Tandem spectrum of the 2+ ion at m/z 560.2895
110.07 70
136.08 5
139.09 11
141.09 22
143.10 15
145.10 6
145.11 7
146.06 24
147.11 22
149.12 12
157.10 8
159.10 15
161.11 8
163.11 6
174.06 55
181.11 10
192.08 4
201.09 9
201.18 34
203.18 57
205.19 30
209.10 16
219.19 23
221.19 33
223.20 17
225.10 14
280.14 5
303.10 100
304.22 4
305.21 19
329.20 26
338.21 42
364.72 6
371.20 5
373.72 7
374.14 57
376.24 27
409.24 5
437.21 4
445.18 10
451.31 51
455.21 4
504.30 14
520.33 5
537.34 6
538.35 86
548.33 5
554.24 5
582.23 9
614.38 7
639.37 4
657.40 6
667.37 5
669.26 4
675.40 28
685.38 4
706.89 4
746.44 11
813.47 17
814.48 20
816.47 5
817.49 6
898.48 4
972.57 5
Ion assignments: y1 +K(itraq8) at 451.31; y2 +S at 538.35; y3 +H at 675.40; y4 +A at 746.44; y4^2 at 373.72; y5 +A at 817.49; y5^2 at 409.24; b1 +(ac)-M at 174.06; b2 +E at 303.10; b3 +A at 374.14; b4 +A at 445.18; b5 +H at 582.23; b6 +S at 669.26; y2-H2O at 520.33; y3-H2O at 657.40; y4-H2O^2 at 364.72; a1 at 146.06; a5 at 554.24; internal AH-CO at 181.11; internal EA at 201.09; internal AH at 209.10; internal HS at 225.10; internal AAH at 280.14; imm H at 110.07
Peptide matches:
- (ac)-MEAAHSK(itraq8) (confident, 99%)
Elemental formula: C40[13C]7H78N13[15N]O15S
Precursor error: -4.7 ppm
Intensity explained: 51%
Cleavages seen: 6 of 6
Observed mass: 1118.564 Da
Residues the ladder does not order: none

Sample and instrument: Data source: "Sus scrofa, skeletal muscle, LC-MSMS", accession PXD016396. Sample source (organism): Sus scrofa domesticus. Sample conditions: run type: fraction series; strain: Duroc x Landrace x Large White crossbred; material: longissimus dorsi skeletal muscle; multiplexed diets: control (1.31% lysine), lysine deficiency (0.83% lysine), lysine rescue, pooled reference; fraction: 10. Proteins were subjected to digestion with trypsin. Fragmentation by HCD; spectra measured on Orbitrap Fusion.